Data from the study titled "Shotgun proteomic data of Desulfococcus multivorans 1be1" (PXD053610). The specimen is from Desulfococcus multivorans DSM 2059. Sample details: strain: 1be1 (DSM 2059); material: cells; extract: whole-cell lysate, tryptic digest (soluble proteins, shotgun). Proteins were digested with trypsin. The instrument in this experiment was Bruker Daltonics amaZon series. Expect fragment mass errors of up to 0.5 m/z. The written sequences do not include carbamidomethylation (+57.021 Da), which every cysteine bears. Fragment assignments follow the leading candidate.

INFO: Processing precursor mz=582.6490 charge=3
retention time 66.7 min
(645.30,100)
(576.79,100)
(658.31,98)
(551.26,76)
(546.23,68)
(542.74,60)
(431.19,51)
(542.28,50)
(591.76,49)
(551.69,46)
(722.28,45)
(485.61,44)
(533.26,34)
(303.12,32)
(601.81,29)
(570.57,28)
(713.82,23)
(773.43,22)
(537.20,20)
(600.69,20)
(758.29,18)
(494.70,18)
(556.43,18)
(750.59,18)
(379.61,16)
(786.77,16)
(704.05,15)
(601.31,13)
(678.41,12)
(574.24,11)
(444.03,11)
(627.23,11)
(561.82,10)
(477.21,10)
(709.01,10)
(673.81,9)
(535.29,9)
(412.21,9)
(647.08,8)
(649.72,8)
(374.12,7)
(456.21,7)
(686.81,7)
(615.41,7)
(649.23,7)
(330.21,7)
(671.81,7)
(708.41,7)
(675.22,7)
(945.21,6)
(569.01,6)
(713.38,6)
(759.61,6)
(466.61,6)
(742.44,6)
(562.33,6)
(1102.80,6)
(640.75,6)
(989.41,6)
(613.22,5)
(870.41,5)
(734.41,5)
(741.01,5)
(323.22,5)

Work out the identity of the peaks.
303.12 → y3 +GAR
374.12 → y4 +A
431.19 → y5 +G
546.23 → y6 +D
645.30 → y7 +V
323.22 → y7++
758.29 → y8 +I
379.61 → y8++
773.43 → y15++
444.03 → b8++
494.70 → b9++ +T
551.26 → b10++ +I
600.69 → b11++ +V
658.31 → b12++ +D
686.81 → b13++ +G
722.28 → b14++ +A
786.77 → b16++ +GA
627.23 → y7-H2O
870.41 → b8-NH3
542.28 → b10-H2O++
591.76 → b11-H2O++
713.38 → b14-H2O++
576.79 → p-H2O+++

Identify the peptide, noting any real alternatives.
* ISIDKDNTTIVDGAGAR (0.99)